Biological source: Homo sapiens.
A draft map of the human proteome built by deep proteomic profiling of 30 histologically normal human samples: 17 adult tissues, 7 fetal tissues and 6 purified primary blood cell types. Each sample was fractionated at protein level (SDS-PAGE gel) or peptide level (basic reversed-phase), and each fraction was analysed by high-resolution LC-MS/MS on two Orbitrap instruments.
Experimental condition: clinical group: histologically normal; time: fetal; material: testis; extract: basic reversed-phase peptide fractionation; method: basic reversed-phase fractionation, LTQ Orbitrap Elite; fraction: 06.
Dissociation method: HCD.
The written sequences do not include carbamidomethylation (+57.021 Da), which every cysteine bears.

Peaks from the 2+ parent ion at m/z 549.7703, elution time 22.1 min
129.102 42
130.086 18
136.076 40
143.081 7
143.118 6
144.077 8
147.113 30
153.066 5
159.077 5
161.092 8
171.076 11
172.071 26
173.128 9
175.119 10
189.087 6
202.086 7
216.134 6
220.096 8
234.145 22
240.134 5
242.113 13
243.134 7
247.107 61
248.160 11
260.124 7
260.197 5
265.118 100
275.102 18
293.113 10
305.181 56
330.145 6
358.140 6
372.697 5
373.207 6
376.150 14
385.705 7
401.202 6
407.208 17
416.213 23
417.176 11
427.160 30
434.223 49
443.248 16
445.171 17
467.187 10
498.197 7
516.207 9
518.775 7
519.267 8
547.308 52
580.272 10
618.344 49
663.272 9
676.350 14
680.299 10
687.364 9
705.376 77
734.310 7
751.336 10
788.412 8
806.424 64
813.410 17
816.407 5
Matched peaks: 147.113 -> y1, 248.160 -> y2, 305.181 -> y3, 434.223 -> y4, 547.308 -> y5, 618.344 -> y6, 705.376 -> y7, 806.424 -> y8, 293.113 -> b2, 129.102 -> y1-H2O, 130.086 -> y1-NH3, 416.213 -> y4-H2O, 687.364 -> y7-H2O, 788.412 -> y8-H2O, 275.102 -> b2-H2O, 376.150 -> b3-H2O, 265.118 -> a2, 159.077 -> internal SA, 161.092 -> internal TS-CO, 171.076 -> internal TS-H2O, 189.087 -> internal TS, 242.113 -> internal TSA-H2O, 243.134 -> internal IE, 260.124 -> internal TSA, 373.207 -> internal TSAI, 401.202 -> internal SAIE, 136.076 -> Imm-Y
ID: Q(deam)YTSAIEGTK
Confidence in the match: very high
Mods: deamidation on Q1; Elemental formula: C47H75N11O19; Precursor mass error: +1.8 ppm; Protein match: Caldesmon (CALD1, Q05682)